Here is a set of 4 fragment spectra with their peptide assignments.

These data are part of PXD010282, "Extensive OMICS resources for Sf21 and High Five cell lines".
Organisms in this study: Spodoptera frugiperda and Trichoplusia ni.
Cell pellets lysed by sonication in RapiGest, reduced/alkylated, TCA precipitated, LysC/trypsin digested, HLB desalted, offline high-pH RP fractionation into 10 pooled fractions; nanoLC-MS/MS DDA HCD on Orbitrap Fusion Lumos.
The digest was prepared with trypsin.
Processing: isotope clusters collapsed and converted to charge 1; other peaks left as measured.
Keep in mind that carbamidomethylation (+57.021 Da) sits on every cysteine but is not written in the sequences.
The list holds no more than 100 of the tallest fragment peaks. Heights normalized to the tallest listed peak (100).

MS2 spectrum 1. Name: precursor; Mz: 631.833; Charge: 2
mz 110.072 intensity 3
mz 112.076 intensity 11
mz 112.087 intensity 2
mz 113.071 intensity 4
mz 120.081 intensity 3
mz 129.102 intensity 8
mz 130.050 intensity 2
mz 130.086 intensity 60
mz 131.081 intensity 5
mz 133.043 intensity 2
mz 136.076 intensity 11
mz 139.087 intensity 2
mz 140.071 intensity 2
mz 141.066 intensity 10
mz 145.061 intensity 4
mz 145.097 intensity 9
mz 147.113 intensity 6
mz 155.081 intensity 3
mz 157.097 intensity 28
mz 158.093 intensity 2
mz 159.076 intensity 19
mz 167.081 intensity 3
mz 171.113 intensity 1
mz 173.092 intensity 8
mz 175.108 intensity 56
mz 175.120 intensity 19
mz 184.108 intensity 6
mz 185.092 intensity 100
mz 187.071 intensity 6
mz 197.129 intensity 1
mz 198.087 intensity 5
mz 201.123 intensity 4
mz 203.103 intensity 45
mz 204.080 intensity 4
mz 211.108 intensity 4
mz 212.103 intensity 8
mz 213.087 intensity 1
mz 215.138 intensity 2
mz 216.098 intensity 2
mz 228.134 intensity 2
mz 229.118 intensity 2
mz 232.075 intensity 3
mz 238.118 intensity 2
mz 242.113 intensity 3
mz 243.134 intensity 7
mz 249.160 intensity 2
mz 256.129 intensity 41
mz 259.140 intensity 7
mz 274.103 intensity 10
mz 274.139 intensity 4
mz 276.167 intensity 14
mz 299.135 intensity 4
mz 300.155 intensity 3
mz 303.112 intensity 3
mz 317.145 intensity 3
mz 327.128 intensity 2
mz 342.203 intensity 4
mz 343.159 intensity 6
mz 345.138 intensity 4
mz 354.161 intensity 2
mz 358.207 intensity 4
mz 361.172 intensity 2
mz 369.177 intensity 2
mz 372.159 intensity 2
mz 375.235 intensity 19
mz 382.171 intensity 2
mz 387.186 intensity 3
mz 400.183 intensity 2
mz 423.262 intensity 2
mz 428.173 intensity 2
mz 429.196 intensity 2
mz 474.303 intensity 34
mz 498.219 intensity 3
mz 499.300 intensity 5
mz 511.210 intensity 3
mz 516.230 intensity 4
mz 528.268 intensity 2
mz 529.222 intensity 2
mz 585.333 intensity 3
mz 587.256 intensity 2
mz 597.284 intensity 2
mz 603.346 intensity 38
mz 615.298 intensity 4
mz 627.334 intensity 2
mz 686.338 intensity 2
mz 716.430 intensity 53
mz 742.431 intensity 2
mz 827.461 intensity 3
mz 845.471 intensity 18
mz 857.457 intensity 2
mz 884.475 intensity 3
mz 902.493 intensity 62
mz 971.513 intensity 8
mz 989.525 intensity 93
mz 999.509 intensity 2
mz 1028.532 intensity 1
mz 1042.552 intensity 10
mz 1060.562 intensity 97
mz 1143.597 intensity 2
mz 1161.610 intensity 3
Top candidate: TTASGELEVVTR (prob. 0.99)
Chemical formula: C52H91N15O21 | Monoisotopic mass: 1261.6514 Da | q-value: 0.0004 | Precursor neutral mass: 1261.651 Da
Assignments:
* 175.120 = y1+
* 276.167 = y2+
* 375.235 = y3+
* 474.303 = y4+
* 603.346 = y5+
* 716.430 = y6+
* 845.471 = y7+
* 902.493 = y8+
* 989.525 = y9+
* 1060.562 = y10+
* 1161.610 = y11+
* 203.103 = b2+
* 274.139 = b3+
* 361.172 = b4+
* 158.093 = y1-NH3+
* 259.140 = y2-NH3+
* 358.207 = y3-NH3+
* 585.333 = y5-H2O+
* 827.461 = y7-H2O+
* 884.475 = y8-H2O+
* 971.513 = y9-H2O+
* 1042.552 = y10-H2O+
* 1143.597 = y11-H2O+
* 185.092 = b2-H2O+
* 256.129 = b3-H2O+
* 343.159 = b4-H2O+
* 400.183 = b5-H2O+
* 529.222 = b6-H2O+
* 175.108 = a2+
* 131.081 = int AS-CO
* 141.066 = int AS-H2O
* 145.061 = int SG
* 145.097 = int TA-CO
* 155.081 = int TA-H2O
* 159.076 = int AS
* 173.092 = int TA
* 187.071 = int GE
* 198.087 = int ASG-H2O
* 201.123 = int VT
* 211.108 = int EV-H2O
* 215.138 = int EL-CO
* 216.098 = int ASG
* 229.118 = int EV
* 243.134 = int EL
* 274.103 = int SGE
* 300.155 = int GEL
* 317.145 = int TASG
* 342.203 = int LEV
* 345.138 = int ASGE
* 387.186 = int SGEL
* 429.196 = int GELE
* 112.087 = imm. R-NH3

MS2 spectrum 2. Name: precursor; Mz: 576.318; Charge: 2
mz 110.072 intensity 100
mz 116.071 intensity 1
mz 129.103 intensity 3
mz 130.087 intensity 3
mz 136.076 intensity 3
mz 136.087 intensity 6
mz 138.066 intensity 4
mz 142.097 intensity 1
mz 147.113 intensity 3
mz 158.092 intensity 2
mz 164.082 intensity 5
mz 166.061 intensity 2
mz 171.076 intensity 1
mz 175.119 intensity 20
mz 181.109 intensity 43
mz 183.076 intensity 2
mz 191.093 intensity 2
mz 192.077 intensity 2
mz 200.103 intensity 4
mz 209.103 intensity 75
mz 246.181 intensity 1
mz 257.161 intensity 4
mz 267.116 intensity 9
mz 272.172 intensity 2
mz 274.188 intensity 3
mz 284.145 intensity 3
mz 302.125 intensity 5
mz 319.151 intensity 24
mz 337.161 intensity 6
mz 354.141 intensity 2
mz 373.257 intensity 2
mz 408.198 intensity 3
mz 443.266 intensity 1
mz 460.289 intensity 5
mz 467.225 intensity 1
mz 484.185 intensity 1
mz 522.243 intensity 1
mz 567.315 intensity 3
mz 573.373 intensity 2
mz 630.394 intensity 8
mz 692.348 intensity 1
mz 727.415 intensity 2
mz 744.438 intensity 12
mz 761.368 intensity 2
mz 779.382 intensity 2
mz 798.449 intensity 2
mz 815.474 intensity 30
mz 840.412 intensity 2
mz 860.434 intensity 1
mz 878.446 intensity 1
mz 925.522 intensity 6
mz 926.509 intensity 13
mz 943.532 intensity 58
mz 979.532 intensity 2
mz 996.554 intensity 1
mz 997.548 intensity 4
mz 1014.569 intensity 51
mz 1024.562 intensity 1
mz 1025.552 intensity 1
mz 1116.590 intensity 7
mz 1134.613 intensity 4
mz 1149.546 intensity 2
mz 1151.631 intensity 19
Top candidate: HAQANGLSVVR (prob. 0.99)
Chemical formula: C48H82N18O15 | Monoisotopic mass: 1150.6207 Da | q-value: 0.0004 | Precursor neutral mass: 1150.621 Da
Assignments:
* 175.119 = y1+
* 274.188 = y2+
* 373.257 = y3+
* 460.289 = y4+
* 573.373 = y5+
* 630.394 = y6+
* 744.438 = y7+
* 815.474 = y8+
* 943.532 = y9+
* 1014.569 = y10+
* 209.103 = b2+
* 337.161 = b3+
* 408.198 = b4+
* 522.243 = b5+
* 692.348 = b7+
* 779.382 = b8+
* 878.446 = b9+
* 158.092 = y1-NH3+
* 257.161 = y2-NH3+
* 443.266 = y4-NH3+
* 727.415 = y7-NH3+
* 798.449 = y8-NH3+
* 925.522 = y9-H2O+
* 926.509 = y9-NH3+
* 996.554 = y10-H2O+
* 997.548 = y10-NH3+
* 191.093 = b2-H2O+
* 319.151 = b3-H2O+
* 761.368 = b8-H2O+
* 860.434 = b9-H2O+
* 181.109 = a2+
* 567.315 = precursor-H2O++
* 1151.631 = precursor+
* 200.103 = int AQ
* 110.072 = imm. H

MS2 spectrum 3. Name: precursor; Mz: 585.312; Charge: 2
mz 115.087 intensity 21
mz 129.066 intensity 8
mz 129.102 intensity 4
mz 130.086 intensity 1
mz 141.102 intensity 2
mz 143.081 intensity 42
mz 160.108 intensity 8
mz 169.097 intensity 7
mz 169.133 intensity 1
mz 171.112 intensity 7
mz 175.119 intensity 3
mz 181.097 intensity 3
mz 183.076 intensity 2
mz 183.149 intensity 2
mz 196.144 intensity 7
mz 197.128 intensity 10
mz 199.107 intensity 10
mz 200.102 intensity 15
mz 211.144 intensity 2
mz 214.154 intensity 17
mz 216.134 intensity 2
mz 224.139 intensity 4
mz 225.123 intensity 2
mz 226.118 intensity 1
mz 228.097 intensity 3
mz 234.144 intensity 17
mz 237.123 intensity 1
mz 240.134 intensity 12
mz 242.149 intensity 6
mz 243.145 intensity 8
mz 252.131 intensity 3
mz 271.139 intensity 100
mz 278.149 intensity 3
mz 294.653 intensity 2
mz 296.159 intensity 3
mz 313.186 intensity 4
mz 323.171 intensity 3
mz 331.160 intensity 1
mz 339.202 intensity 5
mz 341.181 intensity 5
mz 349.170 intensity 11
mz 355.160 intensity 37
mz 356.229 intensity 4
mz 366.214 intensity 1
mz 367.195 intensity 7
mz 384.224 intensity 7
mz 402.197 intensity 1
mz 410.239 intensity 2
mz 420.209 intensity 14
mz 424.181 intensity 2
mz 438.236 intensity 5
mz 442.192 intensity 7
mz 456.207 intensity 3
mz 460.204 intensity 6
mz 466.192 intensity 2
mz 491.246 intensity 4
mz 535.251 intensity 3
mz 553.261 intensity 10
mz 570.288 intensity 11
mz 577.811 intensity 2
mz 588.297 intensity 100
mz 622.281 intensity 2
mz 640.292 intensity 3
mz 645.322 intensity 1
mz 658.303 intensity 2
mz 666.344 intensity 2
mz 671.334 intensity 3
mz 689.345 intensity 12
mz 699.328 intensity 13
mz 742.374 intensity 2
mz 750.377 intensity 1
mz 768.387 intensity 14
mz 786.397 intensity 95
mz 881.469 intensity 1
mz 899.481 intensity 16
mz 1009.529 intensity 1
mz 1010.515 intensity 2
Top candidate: AAQLPTPAADSK (prob. 0.99)
Chemical formula: C50H84N14O18 | Monoisotopic mass: 1168.6088 Da | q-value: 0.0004 | Precursor neutral mass: 1168.609 Da
Assignments:
* 234.144 = y2+
* 349.170 = y3+
* 420.209 = y4+
* 491.246 = y5+
* 588.297 = y6+
* 294.653 = y6++
* 689.345 = y7+
* 786.397 = y8+
* 899.481 = y9+
* 143.081 = b2+
* 271.139 = b3+
* 384.224 = b4+
* 129.102 = y1-H2O+
* 130.086 = y1-NH3+
* 216.134 = y2-H2O+
* 331.160 = y3-H2O+
* 402.197 = y4-H2O+
* 570.288 = y6-H2O+
* 671.334 = y7-H2O+
* 768.387 = y8-H2O+
* 881.469 = y9-H2O+
* 1009.529 = y10-H2O+
* 1010.515 = y10-NH3+
* 366.214 = b4-H2O+
* 367.195 = b4-NH3+
* 115.087 = a2+
* 243.145 = a3+
* 356.229 = a4+
* 141.102 = int PA-CO
* 169.097 = int PA
* 171.112 = int PT-CO
* 181.097 = int PT-H2O
* 183.149 = int LP-CO
* 199.107 = int PT
* 200.102 = int AQ
* 211.144 = int LP
* 214.154 = int QL-CO
* 240.134 = int PAA
* 242.149 = int QL
* 278.149 = int PTP-H2O
* 296.159 = int PTP
* 313.186 = int AQL
* 339.202 = int QLP
* 341.181 = int TPAA
* 355.160 = int PAAD
* 410.239 = int AQLP
* 438.236 = int PTPAA
* 442.192 = int PAADS
* 553.261 = int PTPAAD

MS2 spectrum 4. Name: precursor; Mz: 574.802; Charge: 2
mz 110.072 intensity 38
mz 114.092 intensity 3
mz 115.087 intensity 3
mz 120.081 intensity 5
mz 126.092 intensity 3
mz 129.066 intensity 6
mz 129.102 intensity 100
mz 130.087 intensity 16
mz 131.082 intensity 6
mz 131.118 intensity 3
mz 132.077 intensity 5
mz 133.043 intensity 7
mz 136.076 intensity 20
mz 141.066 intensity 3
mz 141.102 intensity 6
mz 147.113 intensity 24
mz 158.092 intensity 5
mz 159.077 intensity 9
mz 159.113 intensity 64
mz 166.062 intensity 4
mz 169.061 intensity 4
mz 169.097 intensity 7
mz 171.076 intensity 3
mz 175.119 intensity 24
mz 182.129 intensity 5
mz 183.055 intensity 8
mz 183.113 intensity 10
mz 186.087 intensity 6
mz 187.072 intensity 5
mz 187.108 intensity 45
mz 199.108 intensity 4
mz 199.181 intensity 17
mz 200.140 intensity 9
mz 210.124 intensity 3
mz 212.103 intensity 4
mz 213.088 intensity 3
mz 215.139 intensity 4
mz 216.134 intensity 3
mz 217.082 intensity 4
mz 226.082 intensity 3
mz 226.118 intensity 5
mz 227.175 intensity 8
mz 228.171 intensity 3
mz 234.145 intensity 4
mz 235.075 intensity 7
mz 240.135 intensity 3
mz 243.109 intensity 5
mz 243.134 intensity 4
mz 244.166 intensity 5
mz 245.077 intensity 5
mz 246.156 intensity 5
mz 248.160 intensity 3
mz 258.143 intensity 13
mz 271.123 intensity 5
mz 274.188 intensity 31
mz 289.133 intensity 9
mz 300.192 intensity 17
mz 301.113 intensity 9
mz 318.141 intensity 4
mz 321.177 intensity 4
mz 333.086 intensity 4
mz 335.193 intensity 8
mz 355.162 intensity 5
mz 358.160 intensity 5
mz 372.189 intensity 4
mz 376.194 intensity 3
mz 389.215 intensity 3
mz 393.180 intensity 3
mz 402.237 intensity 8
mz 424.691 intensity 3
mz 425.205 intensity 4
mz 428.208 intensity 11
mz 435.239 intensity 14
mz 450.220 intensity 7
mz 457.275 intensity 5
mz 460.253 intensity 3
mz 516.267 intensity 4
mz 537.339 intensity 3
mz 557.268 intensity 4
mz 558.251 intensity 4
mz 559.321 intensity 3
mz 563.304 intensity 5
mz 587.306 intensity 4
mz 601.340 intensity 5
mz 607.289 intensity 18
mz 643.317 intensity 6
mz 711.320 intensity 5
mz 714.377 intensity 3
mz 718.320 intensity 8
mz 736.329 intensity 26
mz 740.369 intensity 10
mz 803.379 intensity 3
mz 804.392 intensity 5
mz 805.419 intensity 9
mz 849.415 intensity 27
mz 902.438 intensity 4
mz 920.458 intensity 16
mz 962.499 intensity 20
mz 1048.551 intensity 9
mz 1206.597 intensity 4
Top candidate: SVLLEGDCKK (prob. 0.99)
Chemical formula: C48H85N13O17S | Monoisotopic mass: 1147.5907 Da | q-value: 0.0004 | Precursor neutral mass: 1147.589 Da
Assignments:
* 147.113 = y1+
* 435.239 = y3+
* 607.289 = y5+
* 736.329 = y6+
* 849.415 = y7+
* 962.499 = y8+
* 187.108 = b2+
* 300.192 = b3+
* 129.102 = y1-H2O+
* 130.087 = y1-NH3+
* 718.320 = y6-H2O+
* 169.097 = b2-H2O+
* 159.113 = a2+
* 333.086 = int GDC
* 133.043 = imm. C(cam)